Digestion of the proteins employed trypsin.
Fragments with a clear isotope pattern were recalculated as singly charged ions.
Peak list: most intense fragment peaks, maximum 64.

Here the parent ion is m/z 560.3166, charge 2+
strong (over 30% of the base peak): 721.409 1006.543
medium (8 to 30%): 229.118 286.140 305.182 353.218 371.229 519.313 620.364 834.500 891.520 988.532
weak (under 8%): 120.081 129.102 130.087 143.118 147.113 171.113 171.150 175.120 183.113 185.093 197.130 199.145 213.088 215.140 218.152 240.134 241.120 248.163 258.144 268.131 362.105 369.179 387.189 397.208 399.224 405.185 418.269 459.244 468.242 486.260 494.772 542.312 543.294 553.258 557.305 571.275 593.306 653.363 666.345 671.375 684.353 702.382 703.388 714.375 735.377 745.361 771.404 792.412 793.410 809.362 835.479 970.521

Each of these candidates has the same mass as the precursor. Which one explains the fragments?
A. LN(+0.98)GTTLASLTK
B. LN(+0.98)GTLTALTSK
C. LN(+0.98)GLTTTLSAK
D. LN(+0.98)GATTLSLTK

Answer: C, LN(+0.98)GLTTTLSAK. Totals of matched b and y ions: 9 for A, 9 for B, 13 for C and 7 for D.

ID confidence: 99%
Marked peaks: y1 147.113, y2 218.152, y3 305.182, y4 418.269, y5 519.313, y6 620.364, y7 721.409, y8 834.500, y9 891.520, y10 1006.543, b2 229.118, b3 286.140, b4 399.224, y1-H2O 129.102, y1-NH3 130.087, y7-H2O 703.388, y10-H2O 988.532, y10-H2O++ 494.772, b3-H2O 268.131, b7-H2O 684.353, a3 258.144, a4 371.229, GL-CO internal 143.118, GL internal 171.113, LT-H2O internal 197.130, LT internal 215.140, N(+0.98)GLT internal 387.189